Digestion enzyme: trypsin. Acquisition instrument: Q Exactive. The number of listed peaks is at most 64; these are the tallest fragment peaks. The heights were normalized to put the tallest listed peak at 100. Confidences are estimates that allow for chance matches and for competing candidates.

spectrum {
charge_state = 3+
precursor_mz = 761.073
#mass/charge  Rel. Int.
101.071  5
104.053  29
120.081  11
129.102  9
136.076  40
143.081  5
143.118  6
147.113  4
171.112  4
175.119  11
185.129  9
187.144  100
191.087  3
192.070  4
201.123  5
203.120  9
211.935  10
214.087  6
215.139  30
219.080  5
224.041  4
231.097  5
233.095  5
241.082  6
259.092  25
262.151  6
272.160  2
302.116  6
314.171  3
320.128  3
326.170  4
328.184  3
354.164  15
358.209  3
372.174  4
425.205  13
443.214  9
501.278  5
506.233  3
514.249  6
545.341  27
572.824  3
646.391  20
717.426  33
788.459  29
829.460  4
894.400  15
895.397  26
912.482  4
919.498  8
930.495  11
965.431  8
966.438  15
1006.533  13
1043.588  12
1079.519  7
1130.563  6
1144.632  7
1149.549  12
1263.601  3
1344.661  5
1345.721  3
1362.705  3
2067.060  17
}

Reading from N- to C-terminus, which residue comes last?
Arginine, written R.

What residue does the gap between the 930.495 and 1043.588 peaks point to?
gap=113.093; residue=leucine or isoleucine (L/I); residue mass=113.084

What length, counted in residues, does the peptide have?
Its length is 21 residues.

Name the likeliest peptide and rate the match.
TIYADRPIITMSMAATGLISR
Certainty: 99%

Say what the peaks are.
- immonium M, 104.05
- immonium Y, 136.08
- internal AA, 143.08
- internal GL-CO, 143.12
- internal GL, 171.11
- y1, 175.12
- a2, 187.14
- internal IS, 201.12
- b2, 215.14
- internal MS, 219.08
- internal TM, 233.10
- y2, 262.15
- internal TGL, 272.16
- internal TMS-H2O, 302.12
- internal TMS, 320.13
- y3-NH3, 358.21
- internal YADR, 506.23
- y5, 545.34
- b10^2, 572.82
- y6, 646.39
- y7, 717.43
- y8, 788.46
- b8-H2O, 912.48
- y9, 919.50
- b8, 930.50
- y10, 1006.53
- b9, 1043.59
- b10, 1144.63
- b12, 1362.71
- y19, 2067.06

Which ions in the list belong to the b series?
b2, b8, b9, b10 and b12.